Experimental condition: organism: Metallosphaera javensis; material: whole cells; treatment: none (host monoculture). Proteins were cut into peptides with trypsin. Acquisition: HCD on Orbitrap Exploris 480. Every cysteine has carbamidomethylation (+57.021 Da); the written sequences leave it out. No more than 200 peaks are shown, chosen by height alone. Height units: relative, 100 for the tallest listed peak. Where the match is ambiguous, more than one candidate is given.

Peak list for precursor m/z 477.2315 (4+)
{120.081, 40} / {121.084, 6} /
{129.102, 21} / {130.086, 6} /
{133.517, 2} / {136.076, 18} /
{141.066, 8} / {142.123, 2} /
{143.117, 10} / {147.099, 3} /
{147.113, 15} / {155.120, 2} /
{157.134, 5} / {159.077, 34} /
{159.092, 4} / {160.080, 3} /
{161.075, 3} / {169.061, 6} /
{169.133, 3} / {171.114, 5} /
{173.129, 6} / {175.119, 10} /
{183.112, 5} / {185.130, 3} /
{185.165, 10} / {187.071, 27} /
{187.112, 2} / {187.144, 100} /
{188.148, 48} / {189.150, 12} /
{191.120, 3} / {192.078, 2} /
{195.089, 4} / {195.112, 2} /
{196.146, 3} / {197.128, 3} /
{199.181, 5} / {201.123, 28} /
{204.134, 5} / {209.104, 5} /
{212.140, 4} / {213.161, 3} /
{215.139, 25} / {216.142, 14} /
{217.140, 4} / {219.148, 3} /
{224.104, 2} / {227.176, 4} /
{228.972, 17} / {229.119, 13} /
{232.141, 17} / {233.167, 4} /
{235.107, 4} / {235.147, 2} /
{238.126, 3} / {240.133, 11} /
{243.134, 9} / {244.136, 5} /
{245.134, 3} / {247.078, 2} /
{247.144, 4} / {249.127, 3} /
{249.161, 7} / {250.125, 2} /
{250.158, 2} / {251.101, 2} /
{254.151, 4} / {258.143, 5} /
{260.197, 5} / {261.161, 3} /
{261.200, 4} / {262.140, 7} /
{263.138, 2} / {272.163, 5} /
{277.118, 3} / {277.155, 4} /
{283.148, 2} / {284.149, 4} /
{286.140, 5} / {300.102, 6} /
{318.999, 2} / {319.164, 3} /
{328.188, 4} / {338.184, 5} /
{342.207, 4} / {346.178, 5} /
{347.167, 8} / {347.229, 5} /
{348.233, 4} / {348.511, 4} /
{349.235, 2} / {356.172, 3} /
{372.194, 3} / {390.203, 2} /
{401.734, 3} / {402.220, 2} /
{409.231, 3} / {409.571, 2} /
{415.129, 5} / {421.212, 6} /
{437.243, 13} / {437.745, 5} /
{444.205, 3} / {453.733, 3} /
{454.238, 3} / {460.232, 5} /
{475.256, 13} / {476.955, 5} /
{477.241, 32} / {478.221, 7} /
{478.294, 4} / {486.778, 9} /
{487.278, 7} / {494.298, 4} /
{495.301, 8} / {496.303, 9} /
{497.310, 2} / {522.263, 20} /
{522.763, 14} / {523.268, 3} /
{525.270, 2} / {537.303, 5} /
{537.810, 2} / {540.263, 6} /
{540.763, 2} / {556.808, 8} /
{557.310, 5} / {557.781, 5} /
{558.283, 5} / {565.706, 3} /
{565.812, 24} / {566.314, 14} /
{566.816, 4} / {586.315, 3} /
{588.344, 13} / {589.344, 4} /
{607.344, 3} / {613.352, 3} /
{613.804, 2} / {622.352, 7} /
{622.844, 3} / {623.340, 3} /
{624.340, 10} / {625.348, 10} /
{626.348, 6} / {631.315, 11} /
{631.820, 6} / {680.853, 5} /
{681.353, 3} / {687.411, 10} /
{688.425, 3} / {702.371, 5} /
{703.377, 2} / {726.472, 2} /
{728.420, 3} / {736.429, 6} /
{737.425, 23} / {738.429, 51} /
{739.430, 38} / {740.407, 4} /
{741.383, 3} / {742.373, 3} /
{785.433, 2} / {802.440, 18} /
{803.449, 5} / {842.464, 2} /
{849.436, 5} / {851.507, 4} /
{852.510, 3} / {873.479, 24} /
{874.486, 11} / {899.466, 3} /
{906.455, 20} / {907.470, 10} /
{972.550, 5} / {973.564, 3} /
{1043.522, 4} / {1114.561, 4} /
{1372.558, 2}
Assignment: EGMDLVFAHGFNIHYR (0.99)
Chemical formula: C87H124N24O23S
Calculated mass: 1904.8992 Da
Intensity explained: 22%
Cleavages seen: 11 of 15
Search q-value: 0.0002
Observed mass: 1904.897 Da
Marked peaks:
ion	m/z
y1	175.119
y2	338.184
y3++	238.126
y5	702.371
y6	849.436
y7	906.455
y7++	453.733
y8	1043.522
y8++	522.263
y8+++	348.511
y9	1114.561
y9++	557.781
y9+++	372.194
y10++	631.315
y10+++	421.212
y11++	680.853
y11+++	454.238
b2	187.071
b2-H2O	169.061
b3-H2O	300.102
b4-H2O	415.129
a2	159.077
int DLV	328.188
int FAH	356.172
int DLVF	475.256
Imm-F	120.081
Imm-Y	136.076
Imm-F M+1	121.084
a2 M+1	160.080
y8++ M+1	522.763
y8++ M+2	523.268
y9++ M+1	558.283
y10++ M+1	631.820
y11++ M+1	681.353
y5 M+1	703.377
Another precursor seems to contribute: DALGTVADVIKDGR/3 at m/z 477.26, with y2 232.141, y3 347.167, y5 588.344, y6 687.411, y7 802.440, y8 873.479, y9 972.550